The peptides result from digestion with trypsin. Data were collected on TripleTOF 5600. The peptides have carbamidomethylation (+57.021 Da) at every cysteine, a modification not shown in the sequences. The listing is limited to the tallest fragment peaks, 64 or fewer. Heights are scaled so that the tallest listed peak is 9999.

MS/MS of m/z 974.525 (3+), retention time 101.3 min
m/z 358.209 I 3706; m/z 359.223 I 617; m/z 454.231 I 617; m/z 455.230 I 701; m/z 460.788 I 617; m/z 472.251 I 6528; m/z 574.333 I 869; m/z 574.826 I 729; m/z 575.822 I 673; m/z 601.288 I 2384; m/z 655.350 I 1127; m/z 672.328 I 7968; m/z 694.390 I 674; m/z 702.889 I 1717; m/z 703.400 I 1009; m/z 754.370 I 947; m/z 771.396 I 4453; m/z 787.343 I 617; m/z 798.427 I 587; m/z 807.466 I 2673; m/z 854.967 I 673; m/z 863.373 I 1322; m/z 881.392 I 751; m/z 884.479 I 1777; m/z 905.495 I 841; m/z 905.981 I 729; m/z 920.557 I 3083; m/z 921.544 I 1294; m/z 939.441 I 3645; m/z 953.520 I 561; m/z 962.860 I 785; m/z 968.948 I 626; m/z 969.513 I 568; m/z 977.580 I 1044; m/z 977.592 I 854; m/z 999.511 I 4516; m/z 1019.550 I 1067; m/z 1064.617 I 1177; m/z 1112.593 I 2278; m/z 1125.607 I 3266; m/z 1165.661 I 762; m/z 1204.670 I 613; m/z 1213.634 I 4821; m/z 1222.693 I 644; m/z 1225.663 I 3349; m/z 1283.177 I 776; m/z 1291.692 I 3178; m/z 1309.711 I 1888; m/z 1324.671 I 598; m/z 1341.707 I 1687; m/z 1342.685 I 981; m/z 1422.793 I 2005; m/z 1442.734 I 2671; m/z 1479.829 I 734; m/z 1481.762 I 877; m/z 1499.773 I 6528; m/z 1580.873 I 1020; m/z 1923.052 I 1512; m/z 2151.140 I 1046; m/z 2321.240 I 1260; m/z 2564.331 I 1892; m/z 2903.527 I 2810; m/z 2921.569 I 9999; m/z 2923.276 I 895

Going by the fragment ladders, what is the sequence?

Precursor neutral mass is 2920.553 Da (m/z 974.525, charge state 3+).

y ladder, starting at 19.018 for water plus a proton, read from the C-terminus:
y(n) 358.209: +339.191 = a gap (residues unknown)
y(n) 472.251: +114.042 = N
y(n) 601.288: +129.037 = E
y(n) 672.328: +71.040 = A
y(n) 771.396: +99.068 = V
y(n) 884.479: +113.083 = L/I
y(n) 999.511: +115.032 = D
y(n) 1112.593: +113.082 = L/I
y(n) 1213.634: +101.041 = T
y(n) 1341.707: +128.073 = Q
y(n) 1499.773: +158.066 = a gap that could be A + S, or G + T
Delta (MH+ - last y): 1421.79 = a gap (residues unknown)

b ions: N-terminus first, starting mass one proton (1.007):
b(n) 694.390: +693.383 = a gap (residues unknown)
b(n) 807.466: +113.076 = L/I
b(n) 920.557: +113.091 = L/I
b(n) 977.580: +57.023 = G
b(n) 1064.617: +87.037 = S
b(n) 1165.661: +101.044 = T
b(n) 1222.693: +57.032 = G
b(n) 1309.711: +87.018 = S
b(n) 1422.793: +113.082 = L/I
b(n) 1479.829: +57.036 = G
b(n) 1580.873: +101.044 = T
b(n) 1923.052: +342.179 = a gap that could be R + W

Combined: <gap 693.383>LLGSTGSLGTQTLDLVAEN<gap 339.191>. These steps give only the mass of each gap. Any L could be I.

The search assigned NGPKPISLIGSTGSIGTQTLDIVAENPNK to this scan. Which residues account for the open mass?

NGPKPIS accounts for the 693.383 gap (calc. 693.381).
PNK accounts for the 339.191 gap (calc. 339.191).
Peptide mass: 2920.551 Da (calculated).

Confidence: 99%
Annotation:
- y3, 358.209
- y4-NH3, 455.230
- b9²⁺, 460.788
- y4, 472.251
- b12-H2O²⁺, 574.333
- b12-NH3²⁺, 574.826
- y5, 601.288
- b14²⁺, 655.350
- y6, 672.328
- b7, 694.390
- b15-H2O²⁺, 702.889
- b15-NH3²⁺, 703.400
- y7-NH3, 754.370
- y7, 771.396
- y15-NH3²⁺, 798.427
- b8, 807.466
- b18²⁺, 854.967
- y8, 884.479
- b19²⁺, 905.495
- b9, 920.557
- b20-NH3²⁺, 953.520
- b10, 977.580
- y9, 999.511
- b21²⁺, 1019.550
- b11, 1064.617
- y10, 1112.593
- b23²⁺, 1125.607
- b12, 1165.661
- b13-H2O, 1204.670
- y11, 1213.634
- b13, 1222.693
- b25²⁺, 1225.663
- b14-H2O, 1291.692
- b14, 1309.711
- y12-NH3, 1324.671
- y12, 1341.707
- b15, 1422.793
- y13, 1442.734
- b16, 1479.829
- y14-H2O, 1481.762
- y14, 1499.773
- b17, 1580.873
- b20, 1923.052
- b22, 2151.140
- b24, 2321.240
- b26, 2564.331
- precursor, 2921.569